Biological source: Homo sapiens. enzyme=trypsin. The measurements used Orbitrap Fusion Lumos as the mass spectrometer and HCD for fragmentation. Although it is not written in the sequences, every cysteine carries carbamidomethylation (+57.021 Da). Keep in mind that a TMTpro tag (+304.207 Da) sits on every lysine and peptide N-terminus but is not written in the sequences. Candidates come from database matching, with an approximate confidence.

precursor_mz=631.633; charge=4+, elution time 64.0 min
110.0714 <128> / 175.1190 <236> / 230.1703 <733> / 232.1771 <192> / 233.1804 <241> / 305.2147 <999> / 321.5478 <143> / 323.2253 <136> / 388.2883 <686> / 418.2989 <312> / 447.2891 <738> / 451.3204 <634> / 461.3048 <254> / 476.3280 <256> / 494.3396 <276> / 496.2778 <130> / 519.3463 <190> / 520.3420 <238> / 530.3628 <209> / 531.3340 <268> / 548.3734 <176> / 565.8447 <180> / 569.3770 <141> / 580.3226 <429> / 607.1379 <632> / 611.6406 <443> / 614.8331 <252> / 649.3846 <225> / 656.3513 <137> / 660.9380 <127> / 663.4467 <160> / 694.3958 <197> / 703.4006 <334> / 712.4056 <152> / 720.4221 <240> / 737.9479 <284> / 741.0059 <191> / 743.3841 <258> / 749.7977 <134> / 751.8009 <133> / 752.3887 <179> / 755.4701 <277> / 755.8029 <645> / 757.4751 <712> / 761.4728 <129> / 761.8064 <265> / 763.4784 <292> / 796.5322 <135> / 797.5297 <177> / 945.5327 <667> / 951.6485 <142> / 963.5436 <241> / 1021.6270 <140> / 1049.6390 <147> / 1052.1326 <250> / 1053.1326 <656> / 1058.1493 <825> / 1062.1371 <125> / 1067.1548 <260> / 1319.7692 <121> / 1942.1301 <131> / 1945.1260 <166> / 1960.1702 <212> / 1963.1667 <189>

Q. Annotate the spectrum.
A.
305.21  tag ion
418.30  b1
451.32  y1
476.33  b3++
494.34  b5+++
519.35  b2
520.34  y2-H3PO4
569.38  b7+++
607.14  prec-H3PO4++++
649.38  y3-H3PO4
720.42  y4-H3PO4
737.95  y8-H3PO4++
741.01  b5++
755.47  internal-PKPQ
945.53  y6-H3PO4
951.65  b3

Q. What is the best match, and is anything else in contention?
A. LTKPKPQAES[Phospho]K (confidence 0.99)

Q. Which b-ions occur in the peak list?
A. b1, b2, b3, b5 and b7.

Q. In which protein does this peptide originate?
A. Pleiotrophin (PTN, P21246), residues 144 to 154.

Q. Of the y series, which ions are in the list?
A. y1.